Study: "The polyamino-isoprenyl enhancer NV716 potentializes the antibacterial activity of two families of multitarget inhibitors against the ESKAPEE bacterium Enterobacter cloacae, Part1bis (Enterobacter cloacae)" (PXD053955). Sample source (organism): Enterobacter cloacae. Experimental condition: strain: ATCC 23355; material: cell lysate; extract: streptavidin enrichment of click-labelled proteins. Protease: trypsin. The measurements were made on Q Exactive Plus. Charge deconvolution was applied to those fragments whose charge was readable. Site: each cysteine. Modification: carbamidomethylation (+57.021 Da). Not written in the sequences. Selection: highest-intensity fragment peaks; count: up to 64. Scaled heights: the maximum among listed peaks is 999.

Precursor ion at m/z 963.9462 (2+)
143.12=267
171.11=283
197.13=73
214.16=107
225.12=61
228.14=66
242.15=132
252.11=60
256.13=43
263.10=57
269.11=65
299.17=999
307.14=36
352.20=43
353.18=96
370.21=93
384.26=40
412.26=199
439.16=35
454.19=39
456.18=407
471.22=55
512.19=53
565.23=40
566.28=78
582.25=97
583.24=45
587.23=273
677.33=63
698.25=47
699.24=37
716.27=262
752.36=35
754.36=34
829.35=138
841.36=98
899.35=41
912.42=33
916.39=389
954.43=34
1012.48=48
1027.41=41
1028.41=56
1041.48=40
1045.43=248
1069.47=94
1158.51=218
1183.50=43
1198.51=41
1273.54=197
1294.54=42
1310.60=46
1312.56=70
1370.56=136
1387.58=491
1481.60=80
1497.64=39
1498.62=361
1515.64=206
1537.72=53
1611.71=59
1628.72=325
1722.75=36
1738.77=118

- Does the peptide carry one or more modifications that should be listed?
  No reportable modification.

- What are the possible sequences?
  AVQLQNDLESLEMHNEG
Confidence: firm, 99%

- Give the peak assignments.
  - a2, 143.12
- b2, 171.11
- QL-CO internal, 214.16
- VQ internal, 228.14
- QL internal, 242.15
- HN internal, 252.11
- MH internal, 269.11
- b3, 299.17
- QLQ internal, 370.21
- a4, 384.26
- b4, 412.26
- y4-NH3, 439.16
- y4, 456.18
- LQND internal, 471.22
- EMHN internal, 512.19
- y5, 587.23
- y6-H2O, 698.25
- y6-NH3, 699.24
- y6, 716.27
- b7-NH3, 752.36
- y7, 829.35
- y8, 916.39
- y9-H2O, 1027.41
- y9-NH3, 1028.41
- y9, 1045.43
- y10, 1158.51
- y11, 1273.54
- y12-NH3, 1370.56
- y12, 1387.58
- y13-H2O, 1497.64
- y13-NH3, 1498.62
- y13, 1515.64
- y14-NH3, 1611.71
- y14, 1628.72
- y15-H2O, 1738.77

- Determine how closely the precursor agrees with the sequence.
  Against the calculated m/z of 963.9467, the error is -0.5 ppm.